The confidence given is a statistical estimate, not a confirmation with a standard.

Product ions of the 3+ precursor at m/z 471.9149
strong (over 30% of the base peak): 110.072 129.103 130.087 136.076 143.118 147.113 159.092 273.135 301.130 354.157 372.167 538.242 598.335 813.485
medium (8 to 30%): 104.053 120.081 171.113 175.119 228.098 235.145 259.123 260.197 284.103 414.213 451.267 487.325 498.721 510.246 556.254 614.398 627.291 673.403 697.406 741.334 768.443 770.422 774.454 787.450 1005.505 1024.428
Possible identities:
1. HYAPSANWNLLK: firm
Formula: C66H96N18O17
Monoisotopic mass: 1412.7201 Da
Precursor error: +2.0 ppm
Backbone bonds with an ion: 8 of 11
Order not fixed by the main ion series: H1-Y2, P4-S5, N9-L10
Peak identities: 110.07 imm(H), 129.10 y(1)-H2O, 130.09 y(1)-NH3, 136.08 imm(Y), 147.11 y(1), 159.09 imm(W), 260.20 y(2), 273.14 a(2), 301.13 b(2), 354.16 b(3)-H2O, 372.17 b(3), 414.21 internal WNL, 487.33 y(4), 538.24 b(5)-H2O, 556.25 b(5), 627.29 b(6), 673.40 y(5), 741.33 b(7), 770.42 y(6)-NH3, 787.45 y(6), 1024.43 b(9)-NH3

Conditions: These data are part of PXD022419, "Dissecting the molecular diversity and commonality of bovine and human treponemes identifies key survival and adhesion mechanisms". Experimental condition: organism: Treponema phagedenis; material: cell pellet. Proteins were subjected to digestion with trypsin. MS used: Q Exactive.